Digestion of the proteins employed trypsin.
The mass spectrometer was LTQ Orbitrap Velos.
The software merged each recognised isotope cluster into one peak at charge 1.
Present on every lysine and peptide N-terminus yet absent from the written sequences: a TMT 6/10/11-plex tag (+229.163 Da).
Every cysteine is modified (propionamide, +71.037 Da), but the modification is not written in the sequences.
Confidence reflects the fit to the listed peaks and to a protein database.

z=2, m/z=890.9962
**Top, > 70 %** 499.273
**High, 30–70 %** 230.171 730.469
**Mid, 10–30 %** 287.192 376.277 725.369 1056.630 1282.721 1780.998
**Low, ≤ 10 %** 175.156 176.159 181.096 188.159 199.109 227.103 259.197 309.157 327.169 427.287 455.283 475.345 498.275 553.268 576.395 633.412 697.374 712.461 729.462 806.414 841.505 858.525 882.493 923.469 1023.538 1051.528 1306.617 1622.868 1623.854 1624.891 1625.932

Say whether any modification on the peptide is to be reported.
Modifications to report: none.

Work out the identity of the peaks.
- y1, 376.28
- y2, 475.35
- y3, 576.40
- y4, 633.41
- y5, 730.47
- y6, 858.53
- y8, 1056.63
- y10, 1282.72
- b1, 287.19
- b3, 499.27
- b5, 725.37
- b7, 923.47
- b8, 1051.53
- y5-H2O, 712.46
- y6-NH3, 841.51
- a1, 259.20
- a5, 697.37
- a8, 1023.54
- precursor, 1781.00
- internal-PT-H2O, 181.10
- internal-PT, 199.11
- internal-PE, 227.10
- internal-PTQ-H2O, 309.16
- internal-PTQ, 327.17
- whole tag, 230.17

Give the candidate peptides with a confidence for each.
GPDPEPTQPGTVK
Match confidence: near certain